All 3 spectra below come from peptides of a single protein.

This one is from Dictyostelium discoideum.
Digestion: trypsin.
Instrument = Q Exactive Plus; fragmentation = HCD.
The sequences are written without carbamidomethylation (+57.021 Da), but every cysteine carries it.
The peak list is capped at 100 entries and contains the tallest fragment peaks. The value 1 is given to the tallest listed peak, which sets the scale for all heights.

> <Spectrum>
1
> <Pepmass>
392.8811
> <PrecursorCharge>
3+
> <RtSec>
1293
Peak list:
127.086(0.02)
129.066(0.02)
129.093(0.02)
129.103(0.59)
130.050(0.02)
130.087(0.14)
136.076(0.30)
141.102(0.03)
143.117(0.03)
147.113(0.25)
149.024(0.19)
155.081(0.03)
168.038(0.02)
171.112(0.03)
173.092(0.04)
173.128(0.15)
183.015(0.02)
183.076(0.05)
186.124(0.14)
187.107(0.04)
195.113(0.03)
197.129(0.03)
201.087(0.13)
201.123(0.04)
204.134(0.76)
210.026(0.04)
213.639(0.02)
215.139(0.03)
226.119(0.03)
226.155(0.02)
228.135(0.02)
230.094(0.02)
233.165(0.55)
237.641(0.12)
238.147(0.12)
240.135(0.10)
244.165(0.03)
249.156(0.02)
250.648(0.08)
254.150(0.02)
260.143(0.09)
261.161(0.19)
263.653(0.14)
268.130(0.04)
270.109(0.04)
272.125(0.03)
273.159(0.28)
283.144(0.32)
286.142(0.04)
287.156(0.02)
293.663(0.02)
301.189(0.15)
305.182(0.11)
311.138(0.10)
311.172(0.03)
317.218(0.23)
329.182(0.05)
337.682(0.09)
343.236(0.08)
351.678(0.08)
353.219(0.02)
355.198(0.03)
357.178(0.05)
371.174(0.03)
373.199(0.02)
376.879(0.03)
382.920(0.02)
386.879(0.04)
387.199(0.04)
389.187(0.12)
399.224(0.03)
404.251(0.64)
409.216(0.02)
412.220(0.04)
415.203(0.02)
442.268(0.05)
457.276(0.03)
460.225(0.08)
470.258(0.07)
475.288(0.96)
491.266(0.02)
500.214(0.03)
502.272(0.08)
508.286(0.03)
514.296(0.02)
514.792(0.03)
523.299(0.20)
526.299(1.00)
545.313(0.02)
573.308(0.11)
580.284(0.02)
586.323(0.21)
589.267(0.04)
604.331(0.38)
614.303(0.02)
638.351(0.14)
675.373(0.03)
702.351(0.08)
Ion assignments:
mz,ion
147.113,y1 +K
204.134,y2 +G
317.218,y3 +L
404.251,y4 +S
475.288,y5 +A
238.147,y5++
604.331,y6 +E
675.373,y7 +A
523.299,y10++ +KEI
260.143,b2 +MK
389.187,b3 +E
502.272,b4 +I
573.308,b5 +A
287.156,b5++
702.351,b6 +E
351.678,b6++
387.199,b7++ +A
129.103,y1-H2O
130.087,y1-NH3
186.124,y2-H2O
187.107,y2-NH3
457.276,y5-H2O
586.323,y6-H2O
293.663,y6-H2O++
329.182,y7-H2O++
514.296,y10-H2O++
371.174,b3-H2O
545.313,a5
386.879,precursor-H2O+++
143.117,internal-LG-CO
171.112,internal-LG
173.092,internal-AE-CO
173.128,internal-SL-CO
183.076,internal-AE-H2O
201.087,internal-AE
201.123,internal-SL
272.125,internal-AEA
442.268,internal-KEIA
Proposed peptide: MKEIAEASLGK
Probability: 0.99
Alternative assignments: n/a

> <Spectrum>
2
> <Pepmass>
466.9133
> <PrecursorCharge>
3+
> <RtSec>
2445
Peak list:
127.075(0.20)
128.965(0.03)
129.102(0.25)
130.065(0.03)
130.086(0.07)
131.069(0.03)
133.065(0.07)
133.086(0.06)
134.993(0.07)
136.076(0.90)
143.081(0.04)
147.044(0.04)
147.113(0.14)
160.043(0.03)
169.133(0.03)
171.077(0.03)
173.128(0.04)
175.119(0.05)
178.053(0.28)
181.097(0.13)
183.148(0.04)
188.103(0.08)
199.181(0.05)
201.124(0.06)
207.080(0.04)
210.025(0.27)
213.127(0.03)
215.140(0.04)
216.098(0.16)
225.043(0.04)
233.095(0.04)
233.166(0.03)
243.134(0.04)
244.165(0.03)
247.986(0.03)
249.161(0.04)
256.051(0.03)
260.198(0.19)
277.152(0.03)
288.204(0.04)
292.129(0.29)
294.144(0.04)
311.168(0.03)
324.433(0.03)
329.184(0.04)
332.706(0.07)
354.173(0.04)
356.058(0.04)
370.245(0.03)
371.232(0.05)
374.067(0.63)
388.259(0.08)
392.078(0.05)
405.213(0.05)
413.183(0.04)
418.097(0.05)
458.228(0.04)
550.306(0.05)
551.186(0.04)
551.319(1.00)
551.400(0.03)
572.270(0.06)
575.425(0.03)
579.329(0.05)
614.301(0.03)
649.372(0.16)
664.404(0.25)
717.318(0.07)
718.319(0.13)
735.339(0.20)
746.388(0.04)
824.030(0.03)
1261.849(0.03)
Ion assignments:
mz,ion
147.113,y1 +K
260.198,y2 +I
388.259,y3 +Q
551.319,y4 +Y
664.404,y5 +I
332.706,y5++
216.098,b2 +NT
329.184,b3 +L
458.228,b4 +E
572.270,b5 +N
735.339,b6 +Y
129.102,y1-H2O
130.086,y1-NH3
370.245,y3-H2O
371.232,y3-NH3
311.168,b3-H2O
717.318,b6-H2O
188.103,a2
215.140,internal-TL
243.134,internal-LE
292.129,internal-YQ
405.213,internal-IYQ
136.076,imm(Y)
Proposed peptide: NTLENYIYQIK
Probability: 0.99
Alternative assignments: n/a

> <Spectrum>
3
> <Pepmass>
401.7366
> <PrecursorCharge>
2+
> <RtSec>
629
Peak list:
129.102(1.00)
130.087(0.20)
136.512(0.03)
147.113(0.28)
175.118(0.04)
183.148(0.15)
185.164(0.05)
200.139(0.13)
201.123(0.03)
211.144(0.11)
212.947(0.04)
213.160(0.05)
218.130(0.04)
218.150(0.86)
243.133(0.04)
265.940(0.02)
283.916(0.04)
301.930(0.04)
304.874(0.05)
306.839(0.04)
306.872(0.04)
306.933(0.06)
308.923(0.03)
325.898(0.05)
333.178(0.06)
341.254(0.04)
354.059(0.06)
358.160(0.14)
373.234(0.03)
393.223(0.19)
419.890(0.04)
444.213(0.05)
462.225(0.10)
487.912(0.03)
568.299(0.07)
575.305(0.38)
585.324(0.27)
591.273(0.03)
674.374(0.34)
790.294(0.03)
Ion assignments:
mz,ion
147.113,y1 +K
218.150,y2 +A
333.178,y3 +D
462.225,y4 +E
575.305,y5 +L
674.374,y6 +V
341.254,b3 +KVL
585.324,b5 +ED
129.102,y1-H2O
130.087,y1-NH3
200.139,y2-H2O
201.123,y2-NH3
444.213,y4-H2O
211.144,b2-NH3
568.299,b5-NH3
393.223,precursor-NH3++
185.164,internal-VL-CO
213.160,internal-VL
243.133,internal-LE
358.160,internal-LED
Proposed peptide: KVLEDAK
Probability: 0.99
Alternative assignments: n/a

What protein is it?
Luminal-binding protein 2 (bip2, Q8T869).

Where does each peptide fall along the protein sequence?
MKEIAEASLGK (155-165), KVLEDAK (347-353), NTLENYIYQIK (566-576).

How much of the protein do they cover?
29 of 658 residues; coverage 4%.